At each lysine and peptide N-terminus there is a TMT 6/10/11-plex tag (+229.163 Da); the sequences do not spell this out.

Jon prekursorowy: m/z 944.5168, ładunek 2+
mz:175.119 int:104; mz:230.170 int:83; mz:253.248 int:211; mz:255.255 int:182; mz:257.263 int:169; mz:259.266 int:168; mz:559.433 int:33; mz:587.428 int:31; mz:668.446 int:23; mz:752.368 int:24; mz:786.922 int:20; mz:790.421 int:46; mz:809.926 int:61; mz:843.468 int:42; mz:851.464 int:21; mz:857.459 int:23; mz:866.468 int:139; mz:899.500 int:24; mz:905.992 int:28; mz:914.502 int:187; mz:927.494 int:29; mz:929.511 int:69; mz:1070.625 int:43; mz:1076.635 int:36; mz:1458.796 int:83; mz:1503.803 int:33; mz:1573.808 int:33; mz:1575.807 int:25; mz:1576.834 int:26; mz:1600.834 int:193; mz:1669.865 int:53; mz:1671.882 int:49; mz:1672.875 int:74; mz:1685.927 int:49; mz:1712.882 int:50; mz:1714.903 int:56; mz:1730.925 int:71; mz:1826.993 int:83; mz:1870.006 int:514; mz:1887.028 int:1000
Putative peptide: KSVSSESGPFNLR plus a sodium ion in place of a proton (+21.982 Da), site not determined - 40%
Assignments: 175.119 -> y1 | 790.421 -> y7 | 587.428 -> b1 | 1600.834 -> b11 | 857.459 -> b12^2 | 559.433 -> a1 | 230.170 -> tag ion

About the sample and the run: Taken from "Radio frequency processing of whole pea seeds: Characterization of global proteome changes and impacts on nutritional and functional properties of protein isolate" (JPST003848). The specimen is from Lathyrus oleraceus subsp. oleraceus. Sample details: material: seed protein isolate. Proteolysis: trypsin. Instrument: Q Exactive.